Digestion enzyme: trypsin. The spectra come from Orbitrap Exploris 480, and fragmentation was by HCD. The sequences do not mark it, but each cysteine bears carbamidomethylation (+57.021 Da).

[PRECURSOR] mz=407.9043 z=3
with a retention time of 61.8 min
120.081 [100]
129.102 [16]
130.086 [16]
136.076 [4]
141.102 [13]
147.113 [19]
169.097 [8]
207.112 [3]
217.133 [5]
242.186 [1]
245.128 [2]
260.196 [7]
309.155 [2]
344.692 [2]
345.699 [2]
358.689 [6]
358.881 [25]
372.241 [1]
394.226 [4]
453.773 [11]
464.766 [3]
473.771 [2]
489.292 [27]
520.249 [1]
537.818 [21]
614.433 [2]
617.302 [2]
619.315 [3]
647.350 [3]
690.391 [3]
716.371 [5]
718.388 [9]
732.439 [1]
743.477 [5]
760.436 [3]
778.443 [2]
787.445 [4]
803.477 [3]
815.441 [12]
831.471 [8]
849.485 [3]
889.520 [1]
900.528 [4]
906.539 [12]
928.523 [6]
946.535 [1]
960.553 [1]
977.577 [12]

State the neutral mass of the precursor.
It comes to 1220.691 Da, via (m/z − 1.00728) × 3.

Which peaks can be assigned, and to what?
120.081 immonium F, 129.102 y1-H2O+, 130.086 y1-NH3+, 136.076 immonium Y, 141.102 int. PA-CO, 147.113 y1+, 169.097 int. PA, 217.133 a2+, 242.186 y2-H2O+, 245.128 b2+, 260.196 y2+, 358.881 y9+++, 372.241 y6++, 453.773 y7++, 489.292 y8++, 520.249 int. AYER, 537.818 y9++, 614.433 y5+, 617.302 int. PAYER, 716.371 int. PAYERV, 743.477 y6+, 889.520 y7-NH3+, 906.539 y7+, 960.553 y8-NH3+, 977.577 y8+

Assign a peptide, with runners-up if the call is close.
FPAYERVVLK
Chance of being right: 99%
Other possibilities: none close